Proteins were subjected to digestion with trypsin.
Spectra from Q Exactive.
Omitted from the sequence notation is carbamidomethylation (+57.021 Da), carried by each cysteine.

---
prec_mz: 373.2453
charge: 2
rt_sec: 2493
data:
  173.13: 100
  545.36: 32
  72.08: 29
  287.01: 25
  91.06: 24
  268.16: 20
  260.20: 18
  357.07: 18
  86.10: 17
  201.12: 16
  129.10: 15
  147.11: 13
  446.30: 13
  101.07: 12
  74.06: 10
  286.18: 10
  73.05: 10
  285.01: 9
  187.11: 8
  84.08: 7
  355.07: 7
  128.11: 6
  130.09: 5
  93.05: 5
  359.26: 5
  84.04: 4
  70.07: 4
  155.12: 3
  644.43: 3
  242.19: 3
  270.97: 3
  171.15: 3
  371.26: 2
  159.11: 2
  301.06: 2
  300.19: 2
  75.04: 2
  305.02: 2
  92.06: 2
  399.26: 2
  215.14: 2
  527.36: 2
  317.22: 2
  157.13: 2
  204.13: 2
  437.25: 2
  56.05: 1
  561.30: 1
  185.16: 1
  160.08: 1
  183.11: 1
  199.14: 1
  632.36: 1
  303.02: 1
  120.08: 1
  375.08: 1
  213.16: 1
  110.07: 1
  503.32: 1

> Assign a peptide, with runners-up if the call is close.
TVVSVLK [near certain, 99%]

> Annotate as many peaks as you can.
147.11 = y1, 260.20 = y2, 359.26 = y3, 446.30 = y4, 545.36 = y5, 644.43 = y6, 201.12 = b2, 300.19 = b3, 129.10 = y1-18, 130.09 = y1-17, 242.19 = y2-18, 215.14 = y4-17^2+, 527.36 = y5-18, 183.11 = b2-18, 74.06 = a1, 173.13 = a2, 159.11 = internal VS-28, 171.15 = internal VV-28, 185.16 = internal VL-28, 187.11 = internal VS, 199.14 = internal VV, 213.16 = internal VL, 268.16 = internal VVS-18, 286.18 = internal VVS, 399.26 = internal VSVL, 72.08 = Imm-V, 84.08 = Imm-K-17, 86.10 = Imm-L/I